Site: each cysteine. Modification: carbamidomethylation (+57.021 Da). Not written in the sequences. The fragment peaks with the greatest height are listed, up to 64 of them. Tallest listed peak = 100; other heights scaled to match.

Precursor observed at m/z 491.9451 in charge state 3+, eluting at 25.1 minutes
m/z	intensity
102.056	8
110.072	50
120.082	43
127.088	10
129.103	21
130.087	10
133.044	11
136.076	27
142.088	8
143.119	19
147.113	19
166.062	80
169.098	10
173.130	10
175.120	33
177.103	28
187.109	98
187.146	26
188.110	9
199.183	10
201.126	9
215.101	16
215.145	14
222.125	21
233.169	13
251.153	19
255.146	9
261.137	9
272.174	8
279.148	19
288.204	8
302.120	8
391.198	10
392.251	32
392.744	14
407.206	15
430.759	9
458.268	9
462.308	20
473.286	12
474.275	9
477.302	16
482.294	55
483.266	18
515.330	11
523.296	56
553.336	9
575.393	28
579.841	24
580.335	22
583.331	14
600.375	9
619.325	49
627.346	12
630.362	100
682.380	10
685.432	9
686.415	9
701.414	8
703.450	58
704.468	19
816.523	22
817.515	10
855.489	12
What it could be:
* DVTIFDK(me2)QVQPR (high)
Explained intensity: 30%; Bonds covered: 6 of 11; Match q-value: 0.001; From protein: Low-density lipoprotein receptor-related protein 2 (LRP2, P98164); Residues: 2325-2336; Species: Homo sapiens
Peak annotations:
m/z 630.36: y10++
m/z 187.11: a2
m/z 523.30: y8++
m/z 120.08: imm. F
m/z 175.12: y1
m/z 392.25: y6++
m/z 579.84: y9++
m/z 215.10: b2
m/z 255.15: y2-NH3
m/z 272.17: y2

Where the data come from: The sample comes from Homo sapiens. Sample details: material: kidney biopsy, formalin-fixed paraffin-embedded; clinical group: focal segmental glomerulosclerosis (children). Digestion protease: trypsin. The mass spectrometer used was Q Exactive HF, with HCD as the fragmentation method.